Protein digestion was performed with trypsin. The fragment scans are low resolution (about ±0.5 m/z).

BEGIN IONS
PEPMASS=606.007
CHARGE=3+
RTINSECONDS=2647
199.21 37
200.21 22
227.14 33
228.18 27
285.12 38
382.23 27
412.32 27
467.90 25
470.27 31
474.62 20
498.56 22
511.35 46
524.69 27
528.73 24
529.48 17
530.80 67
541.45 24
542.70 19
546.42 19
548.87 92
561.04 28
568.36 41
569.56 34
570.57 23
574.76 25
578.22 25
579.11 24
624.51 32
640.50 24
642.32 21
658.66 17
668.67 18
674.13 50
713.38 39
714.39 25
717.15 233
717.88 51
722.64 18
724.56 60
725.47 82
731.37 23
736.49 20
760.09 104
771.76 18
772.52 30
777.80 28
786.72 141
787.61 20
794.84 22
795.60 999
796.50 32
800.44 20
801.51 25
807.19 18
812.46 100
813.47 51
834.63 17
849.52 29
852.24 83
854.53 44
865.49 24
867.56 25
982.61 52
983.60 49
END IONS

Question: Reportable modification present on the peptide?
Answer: None.

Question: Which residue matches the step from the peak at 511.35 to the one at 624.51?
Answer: Gap of 113.16 observed, consistent with residue mass 113.08 for leucine or isoleucine (L/I).

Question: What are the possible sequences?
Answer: IIAATHQNLETLVHAGK
ID confidence: 99%

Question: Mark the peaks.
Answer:
  199.21 a2
  227.14 b2
  412.32 y4
  470.27 b5
  511.35 y5
  541.45 y10^2
  624.51 y6
  724.56 y13^2
  725.47 y7
  760.09 y14^2
  786.72 y15-H2O^2
  795.60 y15^2
  849.52 b8
  852.24 y16^2
  854.53 y8

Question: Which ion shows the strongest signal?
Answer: That's y15^2 at m/z 795.60, in other words the last 15 residues (AATHQNLETLVHAGK), charge 2+.

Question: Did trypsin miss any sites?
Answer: None present.

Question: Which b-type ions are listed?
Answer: b2, b5 and b8.